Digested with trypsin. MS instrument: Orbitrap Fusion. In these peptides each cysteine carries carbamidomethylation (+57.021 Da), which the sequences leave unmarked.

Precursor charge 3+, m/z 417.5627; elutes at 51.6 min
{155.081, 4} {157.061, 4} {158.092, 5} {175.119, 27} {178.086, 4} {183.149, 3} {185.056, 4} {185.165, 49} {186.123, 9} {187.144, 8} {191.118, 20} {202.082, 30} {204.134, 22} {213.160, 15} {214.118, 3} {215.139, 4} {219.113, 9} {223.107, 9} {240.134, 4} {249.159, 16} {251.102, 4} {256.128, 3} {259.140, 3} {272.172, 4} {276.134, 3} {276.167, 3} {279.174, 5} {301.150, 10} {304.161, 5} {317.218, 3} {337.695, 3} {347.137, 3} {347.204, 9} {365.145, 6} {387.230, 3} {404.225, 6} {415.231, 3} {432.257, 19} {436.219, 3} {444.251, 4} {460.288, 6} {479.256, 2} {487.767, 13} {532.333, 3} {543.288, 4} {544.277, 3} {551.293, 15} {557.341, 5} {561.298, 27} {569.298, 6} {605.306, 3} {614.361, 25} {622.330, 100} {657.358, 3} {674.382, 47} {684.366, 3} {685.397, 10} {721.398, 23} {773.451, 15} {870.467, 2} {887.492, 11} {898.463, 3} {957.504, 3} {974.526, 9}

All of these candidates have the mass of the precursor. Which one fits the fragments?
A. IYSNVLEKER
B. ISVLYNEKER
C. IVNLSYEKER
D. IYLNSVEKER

A, which is IYSNVLEKER.

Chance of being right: 0.99
Peak labels: 158.092 y1-NH3; 175.119 y1; 249.159 a2; 301.150 internal-SNV; 304.161 y2; 337.695 y5++; 347.137 internal-YSN-H2O; 365.145 internal-YSN; 387.230 y6++; 415.231 y3-NH3; 432.257 y3; 444.251 y7++; 479.256 y8-NH3++; 487.767 y8++; 543.288 y4-H2O; 544.277 y4-NH3; 561.298 y4; 569.298 y9++; 657.358 y5-NH3; 674.382 y5; 773.451 y6; 870.467 y7-NH3; 887.492 y7; 957.504 y8-NH3; 974.526 y8